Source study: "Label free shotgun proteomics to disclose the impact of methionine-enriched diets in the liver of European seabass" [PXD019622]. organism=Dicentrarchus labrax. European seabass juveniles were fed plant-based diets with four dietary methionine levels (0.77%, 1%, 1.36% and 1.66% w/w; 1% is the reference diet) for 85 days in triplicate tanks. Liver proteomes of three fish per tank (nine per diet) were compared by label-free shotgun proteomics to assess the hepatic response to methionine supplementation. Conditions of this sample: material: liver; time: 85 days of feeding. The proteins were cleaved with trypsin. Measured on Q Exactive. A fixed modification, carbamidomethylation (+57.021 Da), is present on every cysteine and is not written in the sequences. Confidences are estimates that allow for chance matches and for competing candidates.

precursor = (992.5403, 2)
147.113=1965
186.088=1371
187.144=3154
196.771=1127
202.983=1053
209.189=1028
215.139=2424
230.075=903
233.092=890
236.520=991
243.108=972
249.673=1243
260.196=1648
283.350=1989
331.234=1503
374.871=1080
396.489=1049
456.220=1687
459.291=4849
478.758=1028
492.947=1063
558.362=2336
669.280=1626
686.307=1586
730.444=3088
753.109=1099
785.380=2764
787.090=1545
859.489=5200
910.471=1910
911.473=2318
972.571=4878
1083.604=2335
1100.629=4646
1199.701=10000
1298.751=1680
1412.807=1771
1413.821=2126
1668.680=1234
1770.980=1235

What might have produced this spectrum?
* TLDGGQNVVQLETAVGAAIK, 99%

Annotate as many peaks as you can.
147.113 is y1, 186.088 is GQ internal, 187.144 is a2, 215.139 is b2, 230.075 is DGG internal, 243.108 is QN internal, 260.196 is y2, 331.234 is y3, 459.291 is y5, 558.362 is y6, 669.280 is b7-NH3, 686.307 is b7, 730.444 is y8, 785.380 is b8, 859.489 is y9, 972.571 is y10, 1083.604 is y11-NH3, 1100.629 is y11, 1199.701 is y12, 1298.751 is y13, 1412.807 is y14, 1413.821 is y14 M+1

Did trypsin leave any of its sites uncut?
No missed sites.

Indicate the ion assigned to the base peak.
It is y12 at m/z 1199.701: the last 12 residues (VQLETAVGAAIK), charge 1+.

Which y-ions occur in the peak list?
y1, y2, y3, y5, y6, y8, y9, y10, y11, y12, y13 and y14.

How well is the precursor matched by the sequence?
With a calculated m/z of 992.5391, the error comes to +1.2 ppm.